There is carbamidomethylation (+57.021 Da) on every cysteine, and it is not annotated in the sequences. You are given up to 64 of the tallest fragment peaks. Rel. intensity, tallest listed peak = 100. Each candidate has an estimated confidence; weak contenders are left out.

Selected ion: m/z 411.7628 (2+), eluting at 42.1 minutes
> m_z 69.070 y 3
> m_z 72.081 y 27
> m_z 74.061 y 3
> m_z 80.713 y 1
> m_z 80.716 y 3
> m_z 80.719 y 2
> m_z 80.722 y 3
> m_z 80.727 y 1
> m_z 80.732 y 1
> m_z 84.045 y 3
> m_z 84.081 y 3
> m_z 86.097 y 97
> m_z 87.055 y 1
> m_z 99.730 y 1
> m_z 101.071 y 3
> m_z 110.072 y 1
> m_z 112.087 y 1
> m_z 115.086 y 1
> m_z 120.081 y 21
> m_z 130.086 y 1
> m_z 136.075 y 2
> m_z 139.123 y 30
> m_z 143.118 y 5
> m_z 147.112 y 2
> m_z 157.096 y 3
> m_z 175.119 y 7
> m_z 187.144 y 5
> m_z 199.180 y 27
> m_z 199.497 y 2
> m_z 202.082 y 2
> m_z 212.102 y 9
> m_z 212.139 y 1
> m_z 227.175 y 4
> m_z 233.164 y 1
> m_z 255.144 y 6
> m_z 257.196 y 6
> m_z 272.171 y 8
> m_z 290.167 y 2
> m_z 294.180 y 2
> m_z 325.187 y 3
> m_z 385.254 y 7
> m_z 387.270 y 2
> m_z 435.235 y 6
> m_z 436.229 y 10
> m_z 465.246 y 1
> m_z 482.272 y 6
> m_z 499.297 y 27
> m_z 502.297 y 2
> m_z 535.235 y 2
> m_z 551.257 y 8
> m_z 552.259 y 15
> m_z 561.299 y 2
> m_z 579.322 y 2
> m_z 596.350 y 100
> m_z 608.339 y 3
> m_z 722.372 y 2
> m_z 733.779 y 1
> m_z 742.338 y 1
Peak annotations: 175.119: y1, 272.171: y2, 385.254: y3, 499.297: y4, 596.350: y5, 227.175: b2, 255.144: y2-NH3, 482.272: y4-NH3, 579.322: y5-NH3, 290.167: y5-NH3++, 199.180: a2, 212.102: int PN, 325.187: int LPN, 86.097: immonium L/I, 87.055: immonium N, 112.087: immonium R-NH3
Best match: ILPNLPR (confident, 99%)
Chemical formula: C38H67N11O9 | Monoisotopic mass: 821.5123 Da | Mass error: -1.5 ppm | Intensity explained: 61% | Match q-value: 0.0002 | Protein's organism: Schistosoma mansoni | Precursor neutral mass: 821.511 Da

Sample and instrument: Sample source (organism): Schistosoma mansoni. Reanalysis of shotgun proteomics data from dissected esophageal fragments of adult Schistosoma mansoni worms, aimed at characterising esophageal gland proteins (such as MEG proteins) as potential vaccine antigens. The original design compared esophageal fragments with the posterior male body as a reference proteome. Sample details: material: esophageal fragment of adult worm; time: adult, 45 days after mouse infection. Protease used: trypsin. Instrument | Q Exactive HF.